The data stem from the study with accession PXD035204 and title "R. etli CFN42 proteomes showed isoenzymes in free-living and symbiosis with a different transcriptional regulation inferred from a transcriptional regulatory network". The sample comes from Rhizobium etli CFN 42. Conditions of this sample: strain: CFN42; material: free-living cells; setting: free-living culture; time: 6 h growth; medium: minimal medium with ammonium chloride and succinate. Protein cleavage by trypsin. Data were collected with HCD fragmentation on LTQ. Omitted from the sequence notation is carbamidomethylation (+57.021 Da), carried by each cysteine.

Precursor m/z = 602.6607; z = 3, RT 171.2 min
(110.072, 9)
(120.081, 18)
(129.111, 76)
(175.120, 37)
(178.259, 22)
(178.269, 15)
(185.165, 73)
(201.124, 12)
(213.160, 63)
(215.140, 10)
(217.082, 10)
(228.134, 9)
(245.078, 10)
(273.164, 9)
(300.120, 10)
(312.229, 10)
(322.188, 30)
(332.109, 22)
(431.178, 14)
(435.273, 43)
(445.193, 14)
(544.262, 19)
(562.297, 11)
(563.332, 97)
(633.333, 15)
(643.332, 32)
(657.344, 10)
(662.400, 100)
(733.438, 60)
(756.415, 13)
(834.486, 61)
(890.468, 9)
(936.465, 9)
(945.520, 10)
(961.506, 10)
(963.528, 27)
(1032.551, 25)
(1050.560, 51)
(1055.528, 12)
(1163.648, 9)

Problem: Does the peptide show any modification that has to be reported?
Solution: No, none.

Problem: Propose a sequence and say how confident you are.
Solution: VLVSDELSETAVQIFR
Match probability: 99%
Other contenders: none

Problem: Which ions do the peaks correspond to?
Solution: y5 = 662.400, y4 = 563.332, a2 = 185.165, b2 = 213.160, y7 = 834.486, y6 = 733.438, y9 = 1050.560, y3 = 435.273, y1 = 175.120, b6 = 643.332, y2 = 322.188, y8 = 963.528, y9-H2O = 1032.551, int(SDE) = 332.109, immonium F = 120.081, int(SDEL) = 445.193, int(VSDE) = 431.178, b7 = 756.415, b10-H2O = 1055.528, int(LS) = 201.124, y8-H2O = 945.520, b3 = 312.229, int(SE) = 217.082, int(DE) = 245.078, y10 = 1163.648, int(VQ) = 228.134

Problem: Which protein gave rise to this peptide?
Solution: D-3-phosphoglycerate dehydrogenase (serA, Q2K4M6), residues 5 to 20.

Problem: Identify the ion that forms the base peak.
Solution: What appears at m/z 662.400 is y5, namely the last 5 residues (VQIFR), charge 1+.

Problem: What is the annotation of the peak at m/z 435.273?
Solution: Ion: y3. m/z: 435.273. Corresponds to the last 3 residues (IFR), charge 1+.